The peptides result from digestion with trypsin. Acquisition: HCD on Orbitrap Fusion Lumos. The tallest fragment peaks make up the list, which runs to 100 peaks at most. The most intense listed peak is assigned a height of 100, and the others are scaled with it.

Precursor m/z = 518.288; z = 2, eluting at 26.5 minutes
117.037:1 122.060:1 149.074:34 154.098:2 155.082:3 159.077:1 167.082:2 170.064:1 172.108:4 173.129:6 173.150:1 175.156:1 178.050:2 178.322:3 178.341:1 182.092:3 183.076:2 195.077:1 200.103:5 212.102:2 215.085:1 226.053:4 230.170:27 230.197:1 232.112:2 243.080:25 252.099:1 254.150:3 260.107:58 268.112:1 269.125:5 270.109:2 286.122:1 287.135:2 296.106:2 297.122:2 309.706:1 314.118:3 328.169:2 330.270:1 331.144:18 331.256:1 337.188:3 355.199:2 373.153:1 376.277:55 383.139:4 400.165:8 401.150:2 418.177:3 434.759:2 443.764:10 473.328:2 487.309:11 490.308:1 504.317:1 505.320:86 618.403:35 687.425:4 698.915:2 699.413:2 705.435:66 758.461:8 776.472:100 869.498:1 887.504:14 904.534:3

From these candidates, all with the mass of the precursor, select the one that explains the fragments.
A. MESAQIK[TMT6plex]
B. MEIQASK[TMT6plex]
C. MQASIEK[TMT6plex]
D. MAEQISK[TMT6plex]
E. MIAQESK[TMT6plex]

Candidate C, MQASIEK[TMT6plex]. b and y ions matched to peaks: 2 for A, 2 for B, 9 for C, 2 for D and 2 for E.

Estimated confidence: 0.99
Assignments:
m/z 159.08: internal-AS
m/z 172.11: internal-QA-CO
m/z 200.10: internal-QA
m/z 230.17: cleaved tag
m/z 232.11: a2
m/z 243.08: b2-NH3
m/z 260.11: b2
m/z 269.13: internal-QAS-H2O
m/z 287.14: internal-QAS
m/z 314.12: b3-NH3
m/z 331.14: b3
m/z 376.28: y1
m/z 400.17: b4-H2O
m/z 401.15: b4-NH3
m/z 418.18: b4
m/z 443.76: y6-H2O++
m/z 487.31: y2-H2O
m/z 505.32: y2
m/z 618.40: y3
m/z 687.43: y4-H2O
m/z 705.44: y4
m/z 758.46: y5-H2O
m/z 776.47: y5
m/z 887.50: y6-NH3
m/z 904.53: y6